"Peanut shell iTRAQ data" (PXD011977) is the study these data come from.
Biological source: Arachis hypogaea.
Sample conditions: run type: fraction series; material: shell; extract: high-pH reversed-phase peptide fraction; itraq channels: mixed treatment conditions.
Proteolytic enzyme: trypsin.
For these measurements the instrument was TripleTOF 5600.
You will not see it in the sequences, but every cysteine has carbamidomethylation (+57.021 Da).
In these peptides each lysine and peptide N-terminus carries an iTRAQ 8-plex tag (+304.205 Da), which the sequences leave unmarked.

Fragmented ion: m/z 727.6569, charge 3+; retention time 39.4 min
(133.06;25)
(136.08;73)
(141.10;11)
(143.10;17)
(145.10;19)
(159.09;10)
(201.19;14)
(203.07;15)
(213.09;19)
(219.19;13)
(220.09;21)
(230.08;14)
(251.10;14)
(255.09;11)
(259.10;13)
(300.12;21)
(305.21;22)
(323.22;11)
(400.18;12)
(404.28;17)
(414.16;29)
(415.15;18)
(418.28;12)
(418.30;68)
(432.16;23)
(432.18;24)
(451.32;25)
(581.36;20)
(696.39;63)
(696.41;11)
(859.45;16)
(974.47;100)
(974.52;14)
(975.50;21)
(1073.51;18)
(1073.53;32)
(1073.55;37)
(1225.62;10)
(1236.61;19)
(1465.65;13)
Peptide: IYDYDVYNDLGNPDSN [0.99]
Mods: only the fixed ones
Calculated monoisotopic mass: 2179.9853 Da
Precursor error: -16.7 ppm
Explained intensity: 63%
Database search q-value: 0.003
Cleavage: one end was not made by the enzyme
Labelled peaks: b(5) at 974.47, Imm-Y at 136.08, b(1) at 418.30, b(3) at 696.39, b(6) at 1073.55, y(4)-H2O at 414.16, y(1) at 133.06, y(4) at 432.18, y(2) at 220.09, int PDS at 300.12, b(2) at 581.36, b(7) at 1236.61, int PD at 213.09, y(4)-NH3 at 415.15, b(4) at 859.45, y(2)-NH3 at 203.07, int ND at 230.08, int NDLG at 400.18